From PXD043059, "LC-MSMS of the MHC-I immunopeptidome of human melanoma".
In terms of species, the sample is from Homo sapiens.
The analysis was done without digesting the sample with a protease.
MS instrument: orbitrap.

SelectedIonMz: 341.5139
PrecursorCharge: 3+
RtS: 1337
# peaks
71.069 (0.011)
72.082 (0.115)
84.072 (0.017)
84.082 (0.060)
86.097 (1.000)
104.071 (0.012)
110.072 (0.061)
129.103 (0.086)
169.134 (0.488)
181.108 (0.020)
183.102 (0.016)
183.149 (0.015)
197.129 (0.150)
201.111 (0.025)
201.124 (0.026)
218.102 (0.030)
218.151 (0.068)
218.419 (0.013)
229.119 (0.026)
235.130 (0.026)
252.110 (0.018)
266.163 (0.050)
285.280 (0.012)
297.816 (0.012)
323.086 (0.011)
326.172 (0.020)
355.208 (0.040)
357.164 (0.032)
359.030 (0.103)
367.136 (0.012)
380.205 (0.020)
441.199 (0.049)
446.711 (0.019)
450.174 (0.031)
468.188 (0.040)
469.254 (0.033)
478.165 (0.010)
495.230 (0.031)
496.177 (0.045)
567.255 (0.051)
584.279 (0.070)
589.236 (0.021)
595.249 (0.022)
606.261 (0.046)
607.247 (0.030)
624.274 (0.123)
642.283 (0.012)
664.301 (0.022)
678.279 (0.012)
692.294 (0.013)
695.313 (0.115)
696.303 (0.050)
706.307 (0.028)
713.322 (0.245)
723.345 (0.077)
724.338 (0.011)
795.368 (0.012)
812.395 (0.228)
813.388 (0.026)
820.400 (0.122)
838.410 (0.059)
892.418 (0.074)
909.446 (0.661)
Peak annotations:
218.151  y2
355.208  y3
469.254  y4
235.130  y4++
584.279  y5
713.322  y6
357.164  y6++
812.395  y7
909.446  y8
201.124  y2-NH3
567.255  y5-NH3
695.313  y6-H2O
696.303  y6-NH3
795.368  y7-NH3
892.418  y8-NH3
446.711  y8-NH3++
183.149  a2
169.134  PV-CO internal
197.129  PV internal
229.119  VE internal
252.110  NH internal
266.163  HK internal
326.172  PVE internal
367.136  DNH internal
380.205  NHK internal
441.199  PVED internal
495.230  DNHK internal
496.177  EDNH internal
72.082  imm. V
84.082  imm. K-NH3
86.097  imm. L/I
110.072  imm. H
Rank 1: IPVEDNHKA
Conf.: 0.99
Competing matches: none in contention
Precursor error: +0.6 ppm | Neutral mass: 1021.520 Da